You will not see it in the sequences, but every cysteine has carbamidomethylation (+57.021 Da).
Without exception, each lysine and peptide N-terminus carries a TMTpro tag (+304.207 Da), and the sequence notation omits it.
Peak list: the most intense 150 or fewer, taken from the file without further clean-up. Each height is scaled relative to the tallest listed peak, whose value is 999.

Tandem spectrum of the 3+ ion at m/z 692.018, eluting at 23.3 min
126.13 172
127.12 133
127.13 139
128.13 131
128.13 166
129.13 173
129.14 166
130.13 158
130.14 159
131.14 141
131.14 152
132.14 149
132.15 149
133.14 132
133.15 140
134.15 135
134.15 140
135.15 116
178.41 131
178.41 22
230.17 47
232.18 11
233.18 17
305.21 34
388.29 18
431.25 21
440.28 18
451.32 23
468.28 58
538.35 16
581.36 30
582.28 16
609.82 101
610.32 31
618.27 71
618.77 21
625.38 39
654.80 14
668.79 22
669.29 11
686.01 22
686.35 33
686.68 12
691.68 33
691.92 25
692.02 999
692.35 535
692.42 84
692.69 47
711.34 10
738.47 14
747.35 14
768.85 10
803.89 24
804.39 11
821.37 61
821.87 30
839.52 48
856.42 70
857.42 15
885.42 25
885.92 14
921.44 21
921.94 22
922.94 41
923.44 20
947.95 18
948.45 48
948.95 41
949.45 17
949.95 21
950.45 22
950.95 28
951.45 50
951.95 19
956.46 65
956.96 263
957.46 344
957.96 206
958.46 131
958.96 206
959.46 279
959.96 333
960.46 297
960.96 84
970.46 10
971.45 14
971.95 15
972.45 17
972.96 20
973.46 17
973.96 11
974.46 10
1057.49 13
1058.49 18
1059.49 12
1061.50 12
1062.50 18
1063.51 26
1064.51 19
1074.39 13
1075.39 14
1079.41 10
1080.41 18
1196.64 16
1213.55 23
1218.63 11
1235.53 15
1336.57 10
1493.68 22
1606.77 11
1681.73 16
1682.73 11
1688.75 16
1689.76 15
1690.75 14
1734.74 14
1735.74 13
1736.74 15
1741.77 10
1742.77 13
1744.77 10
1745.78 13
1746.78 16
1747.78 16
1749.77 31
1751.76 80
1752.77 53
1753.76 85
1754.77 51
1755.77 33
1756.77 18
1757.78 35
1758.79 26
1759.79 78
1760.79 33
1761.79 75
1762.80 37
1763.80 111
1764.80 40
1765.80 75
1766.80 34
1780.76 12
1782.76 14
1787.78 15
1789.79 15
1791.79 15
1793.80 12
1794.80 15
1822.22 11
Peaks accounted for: 451.32 y1 +K; 538.35 y2 +S; 625.38 y3 +S; 738.47 y4 +I; 839.52 y5 +T; 1218.63 y8 +NQD(+21.98); 609.82 y8++; 1493.68 y10 +CD; 747.35 y10++; 1606.77 y11 +I; 803.89 y11++; 468.28 b1 +Y; 581.36 b2 +I; 856.42 b4 +CD; 970.46 b5 +N; 1235.53 b7 +QD(+21.98); 1336.57 b8 +T; 440.28 a1; 686.01 p-H2O+++; 686.35 p-NH3+++; 692.02 p+++; 305.21 cleaved tag; 126.13 reporter ion; 127.12 reporter ion; 127.13 reporter ion; 128.13 reporter ion; 128.13 reporter ion; 129.13 reporter ion; 129.14 reporter ion; 130.13 reporter ion; 130.14 reporter ion; 131.14 reporter ion; 131.14 reporter ion; 132.14 reporter ion; 132.15 reporter ion; 133.14 reporter ion; 133.15 reporter ion; 134.15 reporter ion; 134.15 reporter ion; 135.15 reporter ion; 610.32 y8++ 13C; 686.68 p-NH3+++ 13C; 692.35 p+++ 13C; 692.69 p+++ 13C2; 804.39 y11++ 13C; 857.42 b4 13C
Call: YICDNQDTISSK with a sodium ion in place of a proton (+21.982 Da); the site is not settled, probable
Protein match: Albumin (ALB, P02769)
Position in protein: 286-297
Organism: Bos taurus
Precursor neutral mass: 2073.032 Da

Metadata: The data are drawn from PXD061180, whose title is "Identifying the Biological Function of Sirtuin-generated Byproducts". The biological material was derived from Homo sapiens. Sample conditions: strain: HCT116; material: cell lysate; extract: soluble fraction after 48-58 °C heat gradient; multiplexed treatments: water control, O-acetyl-ADP-ribose, ADP-ribose, nicotinamide, NAD, AMP (1 mM each). The digesting enzyme was trypsin. Precursors were fragmented using HCD; instrument: Orbitrap Fusion Lumos.